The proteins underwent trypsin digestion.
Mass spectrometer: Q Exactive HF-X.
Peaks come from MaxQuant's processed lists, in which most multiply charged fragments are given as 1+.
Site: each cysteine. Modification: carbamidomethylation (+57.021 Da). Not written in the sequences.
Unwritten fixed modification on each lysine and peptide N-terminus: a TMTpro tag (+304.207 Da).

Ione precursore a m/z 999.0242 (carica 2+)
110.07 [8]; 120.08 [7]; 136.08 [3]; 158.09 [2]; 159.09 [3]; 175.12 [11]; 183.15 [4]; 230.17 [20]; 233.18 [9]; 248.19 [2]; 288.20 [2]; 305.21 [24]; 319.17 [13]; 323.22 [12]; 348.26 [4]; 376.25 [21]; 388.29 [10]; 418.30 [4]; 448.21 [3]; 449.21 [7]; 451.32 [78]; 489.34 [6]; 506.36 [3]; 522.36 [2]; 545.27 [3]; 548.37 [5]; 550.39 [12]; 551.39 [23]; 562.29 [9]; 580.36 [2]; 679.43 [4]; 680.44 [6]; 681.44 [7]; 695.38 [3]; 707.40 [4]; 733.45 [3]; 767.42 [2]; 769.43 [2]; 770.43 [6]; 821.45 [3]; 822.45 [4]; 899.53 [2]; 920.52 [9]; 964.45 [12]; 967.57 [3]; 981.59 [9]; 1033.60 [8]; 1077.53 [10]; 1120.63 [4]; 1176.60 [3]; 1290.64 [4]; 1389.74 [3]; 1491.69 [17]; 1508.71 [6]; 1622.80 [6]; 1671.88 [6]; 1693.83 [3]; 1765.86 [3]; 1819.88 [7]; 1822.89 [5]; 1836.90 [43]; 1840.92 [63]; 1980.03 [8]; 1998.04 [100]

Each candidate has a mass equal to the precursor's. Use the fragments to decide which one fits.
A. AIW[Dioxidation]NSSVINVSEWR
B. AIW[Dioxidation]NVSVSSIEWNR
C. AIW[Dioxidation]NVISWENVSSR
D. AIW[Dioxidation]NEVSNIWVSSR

C (AIW[Dioxidation]NVISWENVSSR). The counts of b and y ions that match are 8 for A, 10 for B, 14 for C and 8 for D.

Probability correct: 0.90
Annotation:
158.09,y1-17
159.09,W immonium
175.12,y1
305.21,whole tag
348.26,a1
376.25,b1
489.34,b2
545.27,y5-17
562.29,y5
707.40,b3
821.45,b4
920.52,b5
964.45,y8
1033.60,b6
1077.53,y9
1120.63,b7
1176.60,y10
1290.64,y11
1491.69,y12-17
1508.71,y12